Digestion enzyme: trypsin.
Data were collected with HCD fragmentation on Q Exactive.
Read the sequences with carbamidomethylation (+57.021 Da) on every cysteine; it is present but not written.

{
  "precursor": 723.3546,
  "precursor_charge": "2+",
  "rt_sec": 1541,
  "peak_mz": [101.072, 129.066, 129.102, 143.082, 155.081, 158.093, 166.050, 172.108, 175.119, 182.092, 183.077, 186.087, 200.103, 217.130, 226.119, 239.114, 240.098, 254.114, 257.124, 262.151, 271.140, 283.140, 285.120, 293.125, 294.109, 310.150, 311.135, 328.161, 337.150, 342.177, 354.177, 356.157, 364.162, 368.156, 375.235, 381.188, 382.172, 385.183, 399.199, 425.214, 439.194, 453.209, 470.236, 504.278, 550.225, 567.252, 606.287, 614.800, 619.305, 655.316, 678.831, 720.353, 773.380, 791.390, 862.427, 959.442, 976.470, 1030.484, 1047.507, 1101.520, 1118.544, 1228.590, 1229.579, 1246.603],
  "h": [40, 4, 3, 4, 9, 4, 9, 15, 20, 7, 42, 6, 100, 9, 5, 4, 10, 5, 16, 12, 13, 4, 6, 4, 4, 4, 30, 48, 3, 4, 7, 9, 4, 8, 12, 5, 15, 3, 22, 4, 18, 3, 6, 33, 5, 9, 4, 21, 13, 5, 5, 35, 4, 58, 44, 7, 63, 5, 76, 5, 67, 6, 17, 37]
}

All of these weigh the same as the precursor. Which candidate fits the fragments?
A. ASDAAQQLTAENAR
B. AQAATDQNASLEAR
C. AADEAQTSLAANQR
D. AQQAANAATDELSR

Choice D (AQQAANAATDELSR). b and y ion matches: 1 for A, 5 for B, 2 for C and 17 for D.

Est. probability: 0.99
Peak identities: 101.072 Q immonium; 143.082 internal AA; 158.093 y1-NH3; 172.108 a2; 175.119 y1; 182.092 b2-H2O; 183.077 b2-NH3; 186.087 internal AN; 200.103 b2; 257.124 internal QQ; 262.151 y2; 271.140 internal QAA; 310.150 b3-H2O; 311.135 b3-NH3; 328.161 b3; 375.235 y3; 381.188 b4-H2O; 382.172 b4-NH3; 385.183 internal QAAN; 399.199 b4; 453.209 b5-NH3; 470.236 b5; 504.278 y4; 567.252 b6-NH3; 614.800 y12-H2O 2+; 619.305 y5; 655.316 b7; 678.831 y13-H2O 2+; 720.353 y6; 773.380 y7-H2O; 791.390 y7; 862.427 y8; 959.442 y9-NH3; 976.470 y9; 1030.484 y10-NH3; 1047.507 y10; 1101.520 y11-NH3; 1118.544 y11; 1228.590 y12-H2O; 1229.579 y12-NH3; 1246.603 y12